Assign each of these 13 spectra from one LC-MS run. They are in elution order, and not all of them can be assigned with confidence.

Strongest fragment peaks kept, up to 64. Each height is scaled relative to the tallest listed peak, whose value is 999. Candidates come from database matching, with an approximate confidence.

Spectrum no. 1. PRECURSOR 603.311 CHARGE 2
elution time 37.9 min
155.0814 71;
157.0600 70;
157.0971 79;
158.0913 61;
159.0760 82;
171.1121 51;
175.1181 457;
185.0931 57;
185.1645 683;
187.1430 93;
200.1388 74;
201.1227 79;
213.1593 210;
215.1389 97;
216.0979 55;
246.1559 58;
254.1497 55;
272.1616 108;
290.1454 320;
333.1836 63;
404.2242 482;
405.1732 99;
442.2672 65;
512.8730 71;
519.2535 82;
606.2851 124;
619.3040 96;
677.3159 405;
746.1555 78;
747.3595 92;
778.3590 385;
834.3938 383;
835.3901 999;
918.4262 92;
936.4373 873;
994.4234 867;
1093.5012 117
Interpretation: VGITGTASDASAR
Confidence: 75%
Fragment assignments: b_2 = 157.0971; y_1-NH3 = 158.0913; internal TG = 159.0760; internal GI = 171.1121; y_1 = 175.1181; internal IT-CO = 187.1430; internal IT = 215.1389; y_2 = 246.1559; internal GIT-H2O = 254.1497; internal GIT = 272.1616; y_3 = 333.1836; y_4 = 404.2242; y_5 = 519.2535; y_6 = 606.2851; y_7 = 677.3159; y_8 = 778.3590; y_9 = 835.3901; y_10-H2O = 918.4262; y_10 = 936.4373

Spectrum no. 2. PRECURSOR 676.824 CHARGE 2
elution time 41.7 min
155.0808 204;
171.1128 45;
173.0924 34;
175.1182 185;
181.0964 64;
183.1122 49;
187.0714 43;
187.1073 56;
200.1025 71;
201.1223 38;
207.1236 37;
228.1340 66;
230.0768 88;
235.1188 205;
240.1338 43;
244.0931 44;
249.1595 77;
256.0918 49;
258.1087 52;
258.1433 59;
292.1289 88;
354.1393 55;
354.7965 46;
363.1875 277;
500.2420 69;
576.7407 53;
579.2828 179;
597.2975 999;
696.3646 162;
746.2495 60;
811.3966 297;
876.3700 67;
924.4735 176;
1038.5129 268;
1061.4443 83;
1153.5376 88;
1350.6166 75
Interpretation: GAADGGLDVPHSEK
Confidence: 75%
Fragment assignments: internal GL = 171.1128; internal AD = 187.0714; b_3 = 200.1025; internal PH-CO = 207.1236; internal GGL = 228.1340; internal DGG = 230.0768; internal PH = 235.1188; internal ADG = 244.0931; internal AAD = 258.1087; y_2-H2O = 258.1433; b_5-H2O = 354.1393; y_3 = 363.1875; y_4 = 500.2420; y_5-H2O = 579.2828; y_5 = 597.2975; y_6 = 696.3646; y_7 = 811.3966; y_8 = 924.4735; y_10 = 1038.5129; y_11 = 1153.5376

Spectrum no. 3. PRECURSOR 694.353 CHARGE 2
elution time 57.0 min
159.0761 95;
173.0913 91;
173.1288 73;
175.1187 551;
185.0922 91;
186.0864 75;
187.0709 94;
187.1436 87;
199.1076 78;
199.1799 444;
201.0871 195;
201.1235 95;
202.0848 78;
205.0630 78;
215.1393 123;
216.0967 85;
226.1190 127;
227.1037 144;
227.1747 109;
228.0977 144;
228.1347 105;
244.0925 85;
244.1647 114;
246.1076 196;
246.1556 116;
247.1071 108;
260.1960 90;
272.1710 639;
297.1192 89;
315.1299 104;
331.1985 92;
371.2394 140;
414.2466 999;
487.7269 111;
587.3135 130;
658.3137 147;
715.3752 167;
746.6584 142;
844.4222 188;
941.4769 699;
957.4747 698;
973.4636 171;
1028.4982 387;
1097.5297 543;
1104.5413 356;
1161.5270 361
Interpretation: TGSISPSVEDPAAR via the M+1 peak
Confidence: 90%
Stretches of unproven order: T1-G2, S7-V8, E9-D10, P11-A12
Fragment assignments: b_2 = 159.0761; y_1 = 175.1187; b_3-H2O = 228.0977; b_3 = 246.1076; y_2 = 246.1556; y_4 = 414.2466; y_6 = 658.3137; y_8 = 844.4222; y_9 = 941.4769; y_10 = 1028.4982

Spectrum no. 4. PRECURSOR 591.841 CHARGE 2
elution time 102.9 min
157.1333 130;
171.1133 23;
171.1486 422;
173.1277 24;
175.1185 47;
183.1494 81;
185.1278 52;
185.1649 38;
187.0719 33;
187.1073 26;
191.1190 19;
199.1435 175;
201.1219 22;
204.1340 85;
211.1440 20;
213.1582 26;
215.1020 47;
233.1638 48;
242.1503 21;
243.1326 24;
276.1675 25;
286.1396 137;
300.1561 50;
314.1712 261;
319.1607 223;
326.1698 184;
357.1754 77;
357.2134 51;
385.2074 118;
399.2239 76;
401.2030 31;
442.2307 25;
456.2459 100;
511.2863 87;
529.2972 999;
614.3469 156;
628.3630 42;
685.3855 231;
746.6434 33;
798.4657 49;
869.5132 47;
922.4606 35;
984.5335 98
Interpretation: VIDGLGVPIDGK
Confidence: 75%
Fragment assignments: internal GL = 171.1133; internal PI-CO = 183.1494; a_2 = 185.1649; y_2-NH3 = 187.1073; y_2 = 204.1340; internal PI = 211.1440; b_2 = 213.1582; internal IDG = 286.1396; y_3 = 319.1607; internal PID = 326.1698; a_4 = 357.2134; b_4 = 385.2074; internal IDGL = 399.2239; y_5-H2O = 511.2863; y_5 = 529.2972; y_6 = 628.3630; y_7 = 685.3855; y_8 = 798.4657

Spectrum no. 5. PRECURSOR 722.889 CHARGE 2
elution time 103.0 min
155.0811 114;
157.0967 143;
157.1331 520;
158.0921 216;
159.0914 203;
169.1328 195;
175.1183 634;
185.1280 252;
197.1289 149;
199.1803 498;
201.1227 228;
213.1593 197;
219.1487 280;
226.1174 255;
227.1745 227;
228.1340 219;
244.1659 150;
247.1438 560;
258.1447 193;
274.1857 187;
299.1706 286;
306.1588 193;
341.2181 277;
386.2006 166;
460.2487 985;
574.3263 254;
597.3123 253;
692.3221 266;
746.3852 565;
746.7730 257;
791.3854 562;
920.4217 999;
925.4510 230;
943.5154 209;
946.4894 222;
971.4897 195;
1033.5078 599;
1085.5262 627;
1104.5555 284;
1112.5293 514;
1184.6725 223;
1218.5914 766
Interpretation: ILNALEVETTGD(+14.02)R
Confidence: 55%
Alternative assignments: ILNALEVE(+14.02)TTGDR [35%]
The doubt is over which residue is modified.
Fragment assignments (top candidate): y_1-NH3 = 158.0921; y_1 = 175.1183; a_2 = 199.1803; b_2 = 227.1745; internal LNA = 299.1706; b_3 = 341.2181; y_6 = 692.3221; y_7 = 791.3854; y_8 = 920.4217; y_9 = 1033.5078; y_10 = 1104.5555; y_11 = 1218.5914

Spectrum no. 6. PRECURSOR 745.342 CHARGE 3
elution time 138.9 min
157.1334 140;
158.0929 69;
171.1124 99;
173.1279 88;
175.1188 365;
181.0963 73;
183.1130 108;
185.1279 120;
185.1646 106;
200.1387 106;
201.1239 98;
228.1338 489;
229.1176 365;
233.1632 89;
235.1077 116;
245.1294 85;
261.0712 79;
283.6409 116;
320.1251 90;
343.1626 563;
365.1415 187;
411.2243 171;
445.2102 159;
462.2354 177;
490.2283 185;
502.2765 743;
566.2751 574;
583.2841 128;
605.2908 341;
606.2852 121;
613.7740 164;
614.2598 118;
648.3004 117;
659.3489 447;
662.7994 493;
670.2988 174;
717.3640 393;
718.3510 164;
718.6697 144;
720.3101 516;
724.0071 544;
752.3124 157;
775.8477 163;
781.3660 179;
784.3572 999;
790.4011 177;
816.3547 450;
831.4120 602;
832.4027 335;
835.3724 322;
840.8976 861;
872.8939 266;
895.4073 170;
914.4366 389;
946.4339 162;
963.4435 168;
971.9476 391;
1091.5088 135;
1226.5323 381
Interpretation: GGLDFLKDDENINSQPFM(+15.99)R, carrying a sodium ion in place of a proton (+21.982 Da) at an undetermined site
Confidence: 75%
Alternative assignments: GGLDFLKDDENINSQP(+15.99)FMR and a sodium ion in place of a proton (+21.982 Da), position not fixed by the fragments [15%]
The doubt is over which residue is modified.
Fragment assignments (top candidate): y_1-NH3 = 158.0929; y_1 = 175.1188; a_3 = 200.1387; b_3 = 228.1338; y_4++ = 283.6409; b_4 = 343.1626; a_5 = 462.2354; b_5 = 490.2283; y_4-CH4SO = 502.2765; y_4 = 566.2751; b_11++ = 613.7740; y_6-CH4SO = 717.3640; y_12-CH4SO++ = 720.3101; parent-CH4SO+++ = 724.0071; y_12++ = 752.3124; y_6 = 781.3660; y_13-CH4SO++ = 784.3572; y_13++ = 816.3547; y_7-CH4SO = 831.4120; y_14-CH4SO++ = 840.8976; y_14++ = 872.8939; y_7 = 895.4073; y_15-CH4SO++ = 914.4366; y_15++ = 946.4339; b_11 = 1226.5323

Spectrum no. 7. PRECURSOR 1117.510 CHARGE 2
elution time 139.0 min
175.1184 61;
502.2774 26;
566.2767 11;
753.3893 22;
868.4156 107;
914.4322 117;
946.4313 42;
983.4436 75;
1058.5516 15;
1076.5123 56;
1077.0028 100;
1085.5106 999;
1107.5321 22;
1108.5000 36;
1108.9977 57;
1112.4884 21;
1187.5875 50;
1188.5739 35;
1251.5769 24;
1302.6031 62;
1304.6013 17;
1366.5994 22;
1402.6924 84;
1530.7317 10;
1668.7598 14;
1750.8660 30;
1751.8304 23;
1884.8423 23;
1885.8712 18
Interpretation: GGLDFLKDDENINSQPFM(+15.99)R and a sodium ion in place of a proton (+21.982 Da), position not fixed by the fragments
Confidence: 35%
Alternative assignments: GGLDFLKDDENINSQP(+15.99)FMR + a sodium ion in place of a proton (+21.982 Da) (site open) [5%]
The doubt is over which residue is modified.
Fragment assignments (top candidate): y_1 = 175.1184; y_4-CH4SO = 502.2774; y_4 = 566.2767; b_7 = 753.3893; b_8 = 868.4156; b_9 = 983.4436; parent-CH4SO++ = 1085.5106; parent-H2O++ = 1108.5000; parent-NH3++ = 1108.9977; b_10 = 1112.4884; y_10 = 1251.5769; y_11-CH4SO = 1302.6031; y_11 = 1366.5994; b_15 = 1668.7598

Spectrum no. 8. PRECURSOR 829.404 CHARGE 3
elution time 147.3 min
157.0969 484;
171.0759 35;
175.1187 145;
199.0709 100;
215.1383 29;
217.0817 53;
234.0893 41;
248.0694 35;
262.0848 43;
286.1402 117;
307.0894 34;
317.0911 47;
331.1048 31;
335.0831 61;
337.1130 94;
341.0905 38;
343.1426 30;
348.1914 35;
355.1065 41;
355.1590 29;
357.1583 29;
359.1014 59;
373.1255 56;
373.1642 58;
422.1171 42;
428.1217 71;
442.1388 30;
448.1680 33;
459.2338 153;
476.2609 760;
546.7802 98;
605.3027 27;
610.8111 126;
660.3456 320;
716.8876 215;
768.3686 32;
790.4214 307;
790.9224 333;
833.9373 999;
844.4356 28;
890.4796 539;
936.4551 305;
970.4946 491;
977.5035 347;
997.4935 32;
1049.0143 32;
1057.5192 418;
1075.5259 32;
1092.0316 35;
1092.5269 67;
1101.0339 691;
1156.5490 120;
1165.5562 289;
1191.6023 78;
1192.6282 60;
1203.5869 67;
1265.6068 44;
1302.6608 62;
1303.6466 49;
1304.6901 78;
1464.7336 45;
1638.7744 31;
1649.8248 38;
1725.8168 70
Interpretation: GVESC(+71.04)C(+57.02)LSFIVQRPAYEPGFR
Confidence: 90%
Stretches of unproven order: G1-V2, P14-A15, P18-F20
Fragment assignments: b_2 = 157.0969; y_1 = 175.1187; internal ES-H2O = 199.0709; internal ES = 217.0817; internal SC(+71.04)-CO = 234.0893; internal SC(+71.04) = 262.0848; b_3 = 286.1402; internal C(+71.04)C(+57.02)-CO = 307.0894; internal C(+71.04)C(+57.02) = 335.0831; internal LSF = 348.1914; b_4-H2O = 355.1590; internal SC(+71.04)C(+57.02) = 422.1171; internal C(+71.04)C(+57.02)L = 448.1680; y_4-NH3 = 459.2338; y_4 = 476.2609; y_9++ = 546.7802; y_5 = 605.3027; y_10++ = 610.8111; y_11++ = 660.3456; y_12++ = 716.8876; y_6 = 768.3686; y_13++ = 790.4214; y_13++ 13C = 790.9224; y_14++ = 833.9373; y_15++ = 890.4796; y_8 = 936.4551; y_16++ = 970.4946; y_17-NH3++ = 1049.0143; y_17++ = 1057.5192; y_9-NH3 = 1075.5259; y_18-H2O++ = 1092.0316; y_18-NH3++ = 1092.5269; y_18++ = 1101.0339; b_20++ = 1156.5490; y_19++ = 1165.5562; y_10-NH3 = 1203.5869; y_11-NH3 = 1302.6608

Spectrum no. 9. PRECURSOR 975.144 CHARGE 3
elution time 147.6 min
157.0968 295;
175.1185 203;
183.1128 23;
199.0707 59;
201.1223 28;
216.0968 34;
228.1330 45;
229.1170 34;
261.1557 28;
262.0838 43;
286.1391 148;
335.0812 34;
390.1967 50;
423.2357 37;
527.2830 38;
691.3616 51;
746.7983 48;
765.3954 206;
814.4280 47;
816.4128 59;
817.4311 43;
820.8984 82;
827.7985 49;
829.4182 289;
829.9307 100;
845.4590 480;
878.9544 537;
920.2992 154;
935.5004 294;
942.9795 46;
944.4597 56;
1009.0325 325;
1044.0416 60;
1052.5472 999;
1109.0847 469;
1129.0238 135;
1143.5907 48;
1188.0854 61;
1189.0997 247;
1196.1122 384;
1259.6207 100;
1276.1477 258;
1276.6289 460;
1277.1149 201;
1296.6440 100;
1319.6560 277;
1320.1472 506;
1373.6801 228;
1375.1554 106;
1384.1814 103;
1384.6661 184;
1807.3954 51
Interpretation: GVESC(+57.02)C(+71.04)LSFIVQRPTSNEPGFQLQR
Confidence: 90%
Stretches of unproven order: G1-V2, T15-E18, P19-Q24
Fragment assignments: b_2 = 157.0968; y_1 = 175.1185; internal LS-H2O = 183.1128; internal LS = 201.1223; internal VQ = 228.1330; internal VE = 229.1170; b_3 = 286.1391; internal C(+57.02)C(+71.04) = 335.0812; y_7++ = 423.2357; y_13++ = 765.3954; y_14-NH3++ = 820.8984; y_14++ = 829.4182; y_7 = 845.4590; y_15++ = 878.9544; y_16++ = 935.5004; y_17++ = 1009.0325; y_18-NH3++ = 1044.0416; y_18++ = 1052.5472; y_19++ = 1109.0847; y_20++ = 1196.1122; y_21++ = 1276.1477; y_11 = 1276.6289; y_22++ = 1319.6560; y_22++ 13C = 1320.1472; y_12 = 1373.6801; b_24++ = 1375.1554; y_23++ = 1384.1814

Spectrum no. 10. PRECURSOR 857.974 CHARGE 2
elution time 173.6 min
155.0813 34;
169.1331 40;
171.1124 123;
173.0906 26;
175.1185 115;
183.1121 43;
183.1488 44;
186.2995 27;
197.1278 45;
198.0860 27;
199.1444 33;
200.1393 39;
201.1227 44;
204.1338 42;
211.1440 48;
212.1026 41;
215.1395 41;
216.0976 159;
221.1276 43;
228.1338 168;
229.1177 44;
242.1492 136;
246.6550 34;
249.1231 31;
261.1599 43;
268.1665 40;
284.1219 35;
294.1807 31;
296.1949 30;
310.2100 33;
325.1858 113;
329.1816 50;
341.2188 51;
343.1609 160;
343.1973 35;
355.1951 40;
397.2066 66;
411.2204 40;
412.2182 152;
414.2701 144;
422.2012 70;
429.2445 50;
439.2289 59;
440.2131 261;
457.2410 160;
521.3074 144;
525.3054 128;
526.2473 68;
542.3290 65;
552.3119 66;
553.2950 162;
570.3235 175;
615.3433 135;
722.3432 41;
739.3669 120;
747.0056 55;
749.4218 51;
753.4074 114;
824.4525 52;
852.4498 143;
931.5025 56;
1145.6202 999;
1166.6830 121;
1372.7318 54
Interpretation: LGATNIPGIEEVNIFK
Confidence: 25%
Alternative assignments: LGANTIPGIEEVNIFK [15%]
Two adjacent residues could be the other way round.
Fragment assignments (top candidate): internal PG = 155.0813; b_2 = 171.1124; internal AT = 173.0906; internal IP-CO = 183.1488; internal TN-H2O = 198.0860; internal NI-CO = 200.1393; internal EV-CO = 201.1227; internal IP = 211.1440; internal TN = 216.0976; internal NI = 228.1338; internal EV = 229.1177; b_3 = 242.1492; internal IF = 261.1599; internal IPG = 268.1665; y_2 = 294.1807; b_4-H2O = 325.1858; internal TNI = 329.1816; internal EVN = 343.1609; b_4 = 343.1973; internal PGIE = 397.2066; a_5 = 429.2445; b_5-H2O = 439.2289; b_5-NH3 = 440.2131; b_5 = 457.2410; y_4 = 521.3074; internal PGIEE = 526.2473; a_6 = 542.3290; b_6-H2O = 552.3119; b_6-NH3 = 553.2950; b_6 = 570.3235; y_6 = 749.4218; y_10 = 1145.6202

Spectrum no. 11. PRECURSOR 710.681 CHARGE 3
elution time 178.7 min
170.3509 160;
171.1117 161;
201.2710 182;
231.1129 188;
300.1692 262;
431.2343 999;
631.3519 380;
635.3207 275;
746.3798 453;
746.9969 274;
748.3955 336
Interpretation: EHAPSLIFMDEIDSIGAQR via the M+1 peak
Confidence: 90%
Stretches of unproven order: E1-L6, F8-I12, S14-I15, G16-R19
Fragment assignments: internal IG = 171.1117; y_4 = 431.2343; y_6 = 631.3519; b_6 = 635.3207; y_7 = 746.3798; b_7 = 748.3955

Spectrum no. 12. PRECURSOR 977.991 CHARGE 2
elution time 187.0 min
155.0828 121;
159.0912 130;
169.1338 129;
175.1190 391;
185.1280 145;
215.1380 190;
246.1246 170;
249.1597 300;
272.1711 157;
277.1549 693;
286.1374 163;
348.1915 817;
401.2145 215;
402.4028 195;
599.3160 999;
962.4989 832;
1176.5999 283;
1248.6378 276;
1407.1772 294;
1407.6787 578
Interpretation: IYALMDAVDSYIPTPER via the M+1 peak
Confidence: 90%
Stretches of unproven order: I1-Y2, L4-A7, V8-D9, S10-I12, P13-T14, P15-E16
Fragment assignments: y_1 = 175.1190; internal AL = 185.1280; a_2 = 249.1597; b_2 = 277.1549; internal DAV = 286.1374; b_3 = 348.1915; y_3 = 401.2145; y_5 = 599.3160; y_8 = 962.4989; y_10 = 1176.5999

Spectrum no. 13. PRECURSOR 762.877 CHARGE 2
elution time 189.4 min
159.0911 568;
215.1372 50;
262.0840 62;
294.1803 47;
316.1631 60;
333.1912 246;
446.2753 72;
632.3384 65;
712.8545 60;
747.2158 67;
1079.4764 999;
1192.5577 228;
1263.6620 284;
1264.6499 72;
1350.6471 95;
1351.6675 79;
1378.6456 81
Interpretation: TC(+57.02)GPLQTALDLWK and a sodium ion in place of a proton (+21.982 Da), position not fixed by the fragments
Confidence: 40%
Fragment assignments: Imm-W = 159.0911; b_2 = 262.0840; y_2-NH3 = 316.1631; y_2 = 333.1912; y_3 = 446.2753; y_11++ = 632.3384; b_10 = 1079.4764; b_11 = 1192.5577; y_11 = 1263.6620; a_12 = 1350.6471; b_12 = 1378.6456

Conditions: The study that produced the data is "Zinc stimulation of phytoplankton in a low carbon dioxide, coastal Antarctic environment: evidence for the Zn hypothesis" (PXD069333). Proteins were cut into peptides with trypsin. Spectra from Orbitrap Fusion.